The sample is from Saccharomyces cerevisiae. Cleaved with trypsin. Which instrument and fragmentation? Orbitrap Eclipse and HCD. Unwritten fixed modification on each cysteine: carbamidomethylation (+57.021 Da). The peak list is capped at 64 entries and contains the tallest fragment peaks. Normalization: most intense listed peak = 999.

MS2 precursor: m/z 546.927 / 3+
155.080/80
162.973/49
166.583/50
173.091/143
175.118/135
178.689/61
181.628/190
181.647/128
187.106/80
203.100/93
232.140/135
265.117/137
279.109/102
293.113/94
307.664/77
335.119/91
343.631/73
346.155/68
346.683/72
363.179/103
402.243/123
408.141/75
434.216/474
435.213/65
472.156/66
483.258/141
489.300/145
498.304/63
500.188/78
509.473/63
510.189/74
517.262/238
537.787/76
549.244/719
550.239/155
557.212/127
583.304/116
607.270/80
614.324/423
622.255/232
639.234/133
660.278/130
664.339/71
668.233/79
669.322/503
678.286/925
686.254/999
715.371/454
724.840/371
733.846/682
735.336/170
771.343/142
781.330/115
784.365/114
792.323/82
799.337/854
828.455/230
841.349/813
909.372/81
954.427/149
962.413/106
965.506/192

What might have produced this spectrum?
ATEGDAEHITPDNLR
Certainty: 0.99

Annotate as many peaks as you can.
ion	m/z
b2-H2O	155.08
b2	173.09
y1	175.12
y5^2	307.66
y3	402.24
y8^2	483.26
y4	517.26
y10^2	583.30
y5	614.32
y12^2	669.32
y6	715.37
y13-H2O^2	724.84
y13^2	733.85
y14^2	784.37
y7	828.46
y8	965.51

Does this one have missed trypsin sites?
Zero missed sites.

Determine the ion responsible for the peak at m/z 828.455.
m/z 828.455 is y7: the last 7 residues (ITPDNLR), charge 1+.